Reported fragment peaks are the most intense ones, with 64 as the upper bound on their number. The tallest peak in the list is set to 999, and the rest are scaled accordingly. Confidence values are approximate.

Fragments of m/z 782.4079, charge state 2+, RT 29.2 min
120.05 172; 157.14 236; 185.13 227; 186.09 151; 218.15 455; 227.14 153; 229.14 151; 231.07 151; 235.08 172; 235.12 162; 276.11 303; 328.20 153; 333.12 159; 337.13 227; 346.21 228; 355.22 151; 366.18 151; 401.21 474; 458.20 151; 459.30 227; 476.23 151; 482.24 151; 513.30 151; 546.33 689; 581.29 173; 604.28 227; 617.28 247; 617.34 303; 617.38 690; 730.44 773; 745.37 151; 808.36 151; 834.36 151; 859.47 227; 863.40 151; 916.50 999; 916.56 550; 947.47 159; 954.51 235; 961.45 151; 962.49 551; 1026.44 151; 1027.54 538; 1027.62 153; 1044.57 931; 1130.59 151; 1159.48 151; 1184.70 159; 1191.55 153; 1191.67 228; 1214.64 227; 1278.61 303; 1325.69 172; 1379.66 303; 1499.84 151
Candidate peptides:
- AITSM[Oxidation]QGEIASLQAK, probability 99%
Molecular formula: C65H114N18O24S
Monoisotopic mass: 1562.7974 Da
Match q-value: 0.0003
Peaks accounted for:
120.05 172 [?]; 157.14 236 [a_2]; 185.13 227 [b_2]; 186.09 151 [internal-QG]; 218.15 455 [y_2]; 227.14 153 [?]; 229.14 151 [?]; 231.07 151 [?]; 235.08 172 [?]; 235.12 162 [?]; 276.11 303 [?]; 328.20 153 [y_3-H2O]; 333.12 159 [?]; 337.13 227 [?]; 346.21 228 [y_3]; 355.22 151 [?]; 366.18 151 [?]; 401.21 474 [internal-EIAS]; 458.20 151 [?]; 459.30 227 [y_4]; 476.23 151 [?]; 482.24 151 [?]; 513.30 151 [?]; 546.33 689 [y_5]; 581.29 173 [?]; 604.28 227 [?]; 617.28 247 [?]; 617.34 303 [?]; 617.38 690 [y_6]; 730.44 773 [y_7]; 745.37 151 [?]; 808.36 151 [?]; 834.36 151 [b_8]; 859.47 227 [y_8]; 863.40 151 [?]; 916.50 999 [y_9]; 916.56 550 [?]; 947.47 159 [b_9]; 954.51 235 [?]; 961.45 151 [?]; 962.49 551 [?]; 1026.44 151 [?]; 1027.54 538 [y_10-NH3]; 1027.62 153 [?]; 1044.57 931 [y_10]; 1130.59 151 [?]; 1159.48 151 [?]; 1184.70 159 [?]; 1191.55 153 [?]; 1191.67 228 [?]; 1214.64 227 [y_12-CH4SO]; 1278.61 303 [y_12]; 1325.69 172 [?]; 1379.66 303 [y_13]; 1499.84 151 [?]

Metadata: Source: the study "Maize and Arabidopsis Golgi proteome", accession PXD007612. The study covers Arabidopsis thaliana and Zea mays. Digestion was done with trypsin. Spectrometer: TripleTOF 5600.